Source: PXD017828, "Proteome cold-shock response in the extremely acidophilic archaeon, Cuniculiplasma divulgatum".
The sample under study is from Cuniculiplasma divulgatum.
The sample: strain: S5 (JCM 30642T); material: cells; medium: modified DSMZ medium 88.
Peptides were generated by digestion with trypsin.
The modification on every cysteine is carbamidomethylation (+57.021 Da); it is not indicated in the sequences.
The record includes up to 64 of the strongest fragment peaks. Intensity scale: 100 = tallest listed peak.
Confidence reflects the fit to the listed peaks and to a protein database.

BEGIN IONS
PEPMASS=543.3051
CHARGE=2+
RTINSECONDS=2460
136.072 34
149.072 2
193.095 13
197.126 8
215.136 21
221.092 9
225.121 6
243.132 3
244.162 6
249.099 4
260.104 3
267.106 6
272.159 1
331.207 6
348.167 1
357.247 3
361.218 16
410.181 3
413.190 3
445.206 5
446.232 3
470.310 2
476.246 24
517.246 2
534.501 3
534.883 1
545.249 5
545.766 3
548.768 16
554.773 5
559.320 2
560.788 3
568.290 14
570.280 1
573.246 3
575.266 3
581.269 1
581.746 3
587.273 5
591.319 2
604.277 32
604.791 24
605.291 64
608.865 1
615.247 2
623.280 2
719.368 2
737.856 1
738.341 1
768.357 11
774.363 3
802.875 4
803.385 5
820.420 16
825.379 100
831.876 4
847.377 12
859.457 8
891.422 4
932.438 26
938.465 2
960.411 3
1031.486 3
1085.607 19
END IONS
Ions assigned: 244.162 (y2 +PK); 357.247 (y3 +I); 260.104 (b2 +QM); 1085.607 (p)
Candidates, best first:
1. QMIVQEIPK - 0.90
Precursor mass error: +0.5 ppm; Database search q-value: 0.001; Protein: Asparagine synthetase A (CPM_1404, A0A1N5VKA4); Position in protein: 91-99; Neutral mass: 1084.596 Da; Residues whose order the peaks leave open: Q1-M2, I3-E6, P8-K9